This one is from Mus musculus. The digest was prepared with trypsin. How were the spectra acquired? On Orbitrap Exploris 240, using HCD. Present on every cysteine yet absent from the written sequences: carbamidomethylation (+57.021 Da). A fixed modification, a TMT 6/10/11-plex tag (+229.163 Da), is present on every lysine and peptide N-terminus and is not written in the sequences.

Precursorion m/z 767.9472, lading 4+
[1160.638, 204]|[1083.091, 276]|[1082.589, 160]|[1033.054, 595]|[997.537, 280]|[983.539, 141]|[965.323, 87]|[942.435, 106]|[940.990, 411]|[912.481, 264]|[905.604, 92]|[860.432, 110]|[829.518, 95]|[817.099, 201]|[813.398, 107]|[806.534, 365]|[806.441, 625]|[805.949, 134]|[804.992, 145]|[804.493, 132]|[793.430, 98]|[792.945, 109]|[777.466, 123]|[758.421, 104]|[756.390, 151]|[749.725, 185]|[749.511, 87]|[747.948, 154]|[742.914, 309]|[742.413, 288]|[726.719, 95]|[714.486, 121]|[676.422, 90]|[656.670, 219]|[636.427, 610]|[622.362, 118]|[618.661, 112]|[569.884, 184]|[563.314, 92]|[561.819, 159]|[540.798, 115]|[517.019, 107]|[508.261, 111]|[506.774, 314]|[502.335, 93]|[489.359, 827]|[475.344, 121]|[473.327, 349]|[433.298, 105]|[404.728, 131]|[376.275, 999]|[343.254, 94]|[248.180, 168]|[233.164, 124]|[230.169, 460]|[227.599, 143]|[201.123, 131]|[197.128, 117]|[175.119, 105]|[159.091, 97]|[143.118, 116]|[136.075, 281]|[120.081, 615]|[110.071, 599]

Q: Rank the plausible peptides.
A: YN[Deamidated]TFGEALKQPDGIAVVGIFLK [0.98]

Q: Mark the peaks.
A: 120.081 (imm(F)), 136.075 (imm(Y)), 230.169 (whole tag), 376.275 (y1), 489.359 (y2), 508.261 (b2), 636.427 (y3), 742.413 (b9^2), 742.914 (b9^2+i), 749.511 (y4), 806.441 (b10^2), 806.534 (y5), 813.398 (b5), 905.604 (y6), 912.481 (b12^2), 940.990 (b13^2), 942.435 (b6), 997.537 (b14^2), 1033.054 (b15^2), 1082.589 (b16^2), 1083.091 (b16^2+i), 1160.638 (b18^2)

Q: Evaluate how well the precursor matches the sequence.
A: Error +1.0 ppm vs. calculated m/z 767.9464.